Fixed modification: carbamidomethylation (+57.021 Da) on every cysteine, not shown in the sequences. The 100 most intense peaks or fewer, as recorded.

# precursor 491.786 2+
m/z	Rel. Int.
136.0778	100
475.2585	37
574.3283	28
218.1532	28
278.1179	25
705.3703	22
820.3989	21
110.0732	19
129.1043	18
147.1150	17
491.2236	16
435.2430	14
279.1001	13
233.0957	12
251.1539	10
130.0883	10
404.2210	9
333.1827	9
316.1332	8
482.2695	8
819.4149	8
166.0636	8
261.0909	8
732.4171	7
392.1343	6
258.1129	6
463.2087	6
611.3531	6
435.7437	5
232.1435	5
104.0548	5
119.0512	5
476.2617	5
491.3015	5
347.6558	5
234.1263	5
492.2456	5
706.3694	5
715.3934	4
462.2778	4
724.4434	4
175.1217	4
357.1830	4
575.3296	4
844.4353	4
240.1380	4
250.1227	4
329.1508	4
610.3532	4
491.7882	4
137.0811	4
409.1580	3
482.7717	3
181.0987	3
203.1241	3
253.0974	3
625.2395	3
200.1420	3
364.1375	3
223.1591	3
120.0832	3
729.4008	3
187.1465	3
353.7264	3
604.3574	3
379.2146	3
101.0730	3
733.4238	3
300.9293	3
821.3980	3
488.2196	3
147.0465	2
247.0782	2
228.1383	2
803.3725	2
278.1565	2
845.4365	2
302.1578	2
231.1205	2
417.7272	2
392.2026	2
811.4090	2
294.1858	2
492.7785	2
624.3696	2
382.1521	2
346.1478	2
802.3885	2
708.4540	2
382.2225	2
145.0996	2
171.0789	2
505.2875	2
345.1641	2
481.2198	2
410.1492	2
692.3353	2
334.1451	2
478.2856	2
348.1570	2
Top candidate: IHQVLNMK
Confidence: 0.99
Modifications: none
Molecular formula: C43H75N13O11S
Calculated mass: 981.5430 Da
Share of listed intensity explained: 19%
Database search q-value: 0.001
From protein: Signal transduction histidine-protein kinase ArlS (BTBSAS_20221, A0A1D2KQU3)
Location: 3-10
Taxon: Brochothrix thermosphacta
Residues whose order the peaks leave open: none
Labelled peaks: 101.07: imm. Q | 104.05: imm. M | 110.07: imm. H | 129.10: y1-H2O | 130.09: y1-NH3 | 147.12: y1 | 223.16: a2 | 251.15: b2 | 278.16: y2 | 379.21: b3 | 392.20: y3 | 435.24: y7^2 | 435.74: y7^2 iso1 | 478.29: b4 | 491.79: p^2 | 505.29: y4 | 604.36: y5 | 715.39: y6-NH3 | 732.42: y6 | 733.42: y6 iso1
Probably mixed in: YNMVAADAK (2+, m/z 491.74): 218.15: y2 | 278.12: b2 | 333.18: y3 | 404.22: y4 | 409.16: b3 | 475.26: y5 | 574.33: y6 | 705.37: y7 | 819.41: y8

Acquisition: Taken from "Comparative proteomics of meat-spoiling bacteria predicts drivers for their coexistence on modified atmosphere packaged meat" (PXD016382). The sample: material: bacterial cells; medium: meat simulation medium; time: exponential growth phase. The peptides come from proteins digested with trypsin. Run on Q Exactive HF-X, fragmented with HCD.